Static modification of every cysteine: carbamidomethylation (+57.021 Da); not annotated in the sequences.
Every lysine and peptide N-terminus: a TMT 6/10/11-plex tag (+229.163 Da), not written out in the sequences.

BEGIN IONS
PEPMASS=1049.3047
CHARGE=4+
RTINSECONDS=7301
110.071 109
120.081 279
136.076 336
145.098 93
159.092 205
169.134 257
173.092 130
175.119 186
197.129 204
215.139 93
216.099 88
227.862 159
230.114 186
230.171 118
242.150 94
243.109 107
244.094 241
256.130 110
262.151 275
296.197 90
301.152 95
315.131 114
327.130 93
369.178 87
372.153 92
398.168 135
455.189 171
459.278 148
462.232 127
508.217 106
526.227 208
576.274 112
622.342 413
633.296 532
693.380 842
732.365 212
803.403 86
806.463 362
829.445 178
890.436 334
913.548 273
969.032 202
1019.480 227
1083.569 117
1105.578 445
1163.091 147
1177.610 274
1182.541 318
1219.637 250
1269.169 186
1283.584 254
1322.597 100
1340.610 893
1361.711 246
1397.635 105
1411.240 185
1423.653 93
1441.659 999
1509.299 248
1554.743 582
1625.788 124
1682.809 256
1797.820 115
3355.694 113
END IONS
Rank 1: ASAYALQDQPVVNAVIDGTDIVYRDYVDISVAVATPR
Est. probability: 90%
PTMs: only the fixed ones
Formula: C184[13C]4H298N47[15N]O60
Error: +1.2 ppm
Bonds covered: 14 of 36
Protein: Dihydrolipoyllysine-residue succinyltransferase component of 2-oxoglutarate dehydrogenase complex, mitochondrial (Dlst, Q9VGQ1)
Residues: 304-340
Order not shown by the fragments: A1-A3, Q7-Q9, P10-V11, N13-A14, G18-D20, I21-D28, I29-P36
Ion assignments:
mz,ion
693.380,b5
1105.578,y20++
622.342,b4
806.463,b6
136.076,immonium Y
1177.610,b9
913.548,y9
1219.637,y22++
1509.299,y28++
1361.711,y25++
969.032,y17++
1269.169,y23++
175.119,y1
1411.240,y26++
459.278,b3
1163.091,y21++
230.171,tag ion
242.150,int AVA
372.153,int QDQ
296.197,int PVV

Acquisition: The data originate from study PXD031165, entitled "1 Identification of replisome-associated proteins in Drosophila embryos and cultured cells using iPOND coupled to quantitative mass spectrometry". Taxon: Drosophila melanogaster. EdU pulse (about 10 min) or thymidine chase (30 min), formaldehyde fixation, click biotinylation, streptavidin capture; trypsin digestion, TMT10plex labelling, MudPIT LC-MS/MS on Exploris 480 (embryos) or Q Exactive HF (S2 cells), Proteome Discoverer search results. Sample details: extract: iPOND streptavidin pull-down of EdU-labelled nascent chromatin; multiplexed conditions: EdU pulse and thymidine chase replicates. Digestion was done with trypsin. Ions fragmented via HCD.